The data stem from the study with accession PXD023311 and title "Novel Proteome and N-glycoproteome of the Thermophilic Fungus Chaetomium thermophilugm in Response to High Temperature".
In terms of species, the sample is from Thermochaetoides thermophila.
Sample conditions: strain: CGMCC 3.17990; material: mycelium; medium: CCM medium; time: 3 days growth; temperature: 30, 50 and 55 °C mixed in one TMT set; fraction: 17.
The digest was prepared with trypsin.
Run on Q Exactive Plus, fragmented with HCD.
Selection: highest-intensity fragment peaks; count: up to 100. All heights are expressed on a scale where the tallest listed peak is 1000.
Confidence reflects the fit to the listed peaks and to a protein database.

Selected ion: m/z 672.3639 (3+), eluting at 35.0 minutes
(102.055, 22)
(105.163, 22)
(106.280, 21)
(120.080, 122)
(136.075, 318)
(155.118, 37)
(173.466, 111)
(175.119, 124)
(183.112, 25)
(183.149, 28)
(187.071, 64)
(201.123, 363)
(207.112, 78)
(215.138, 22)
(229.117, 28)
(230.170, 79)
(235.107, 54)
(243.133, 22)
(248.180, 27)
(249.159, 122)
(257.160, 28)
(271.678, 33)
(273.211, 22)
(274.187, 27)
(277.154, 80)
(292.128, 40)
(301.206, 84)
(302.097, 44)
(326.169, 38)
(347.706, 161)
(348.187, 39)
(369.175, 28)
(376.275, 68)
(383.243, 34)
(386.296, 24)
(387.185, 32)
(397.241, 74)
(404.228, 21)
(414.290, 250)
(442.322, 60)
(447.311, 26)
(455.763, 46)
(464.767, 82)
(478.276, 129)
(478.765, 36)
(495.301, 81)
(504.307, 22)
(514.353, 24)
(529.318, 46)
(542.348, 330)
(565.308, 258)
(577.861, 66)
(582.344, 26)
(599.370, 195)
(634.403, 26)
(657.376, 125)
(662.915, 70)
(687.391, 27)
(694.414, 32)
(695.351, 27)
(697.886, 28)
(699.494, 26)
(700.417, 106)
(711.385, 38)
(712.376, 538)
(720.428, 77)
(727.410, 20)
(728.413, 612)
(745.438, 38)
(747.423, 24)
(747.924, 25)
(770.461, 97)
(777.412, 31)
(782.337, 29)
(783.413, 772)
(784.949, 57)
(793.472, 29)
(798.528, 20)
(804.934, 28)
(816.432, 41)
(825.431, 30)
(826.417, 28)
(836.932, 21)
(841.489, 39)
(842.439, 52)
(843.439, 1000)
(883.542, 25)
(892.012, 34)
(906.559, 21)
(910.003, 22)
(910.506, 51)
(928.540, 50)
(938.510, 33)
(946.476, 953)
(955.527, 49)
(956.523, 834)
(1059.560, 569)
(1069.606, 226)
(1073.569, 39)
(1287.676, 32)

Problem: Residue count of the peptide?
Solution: 16 residues in total.

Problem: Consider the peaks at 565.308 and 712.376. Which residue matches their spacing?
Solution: The interval measures 147.068 and matches phenylalanine (F), residue mass 147.068.

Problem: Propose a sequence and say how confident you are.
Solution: (tmt)-AIQGEN(deam)IIYAFSGFVR (0.99)

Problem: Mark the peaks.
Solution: 843.439 -> b6, 946.476 -> y8, 956.523 -> b7, 783.413 -> y7, 728.413 -> b5, 1059.560 -> y9, 712.376 -> y6, 201.123 -> int N(deam)I-CO, 542.348 -> b3, 136.075 -> Y immonium, 565.308 -> y5, 414.290 -> b2, 1069.606 -> b8, 599.370 -> b4, 478.276 -> y4, 175.119 -> y1, 120.080 -> F immonium, 249.159 -> int IY-CO, 700.417 -> a5, 301.206 -> b1, 277.154 -> int IY, 230.170 -> cleaved tag, 207.112 -> int YA-CO, 187.071 -> int GE, 235.107 -> int YA, 302.097 -> int GEN(deam), 292.128 -> int FSG, 711.385 -> b5-NH3, 938.510 -> b7-H2O, 1287.676 -> y11, 825.431 -> b6-H2O, 257.160 -> y2-NH3, 229.117 -> int N(deam)I, 826.417 -> b6-NH3, 695.351 -> y6-NH3, 274.187 -> y2, 582.344 -> b4-NH3, 386.296 -> a2, 514.353 -> a3, 102.055 -> E immonium, 273.211 -> a1, 404.228 -> y3-NH3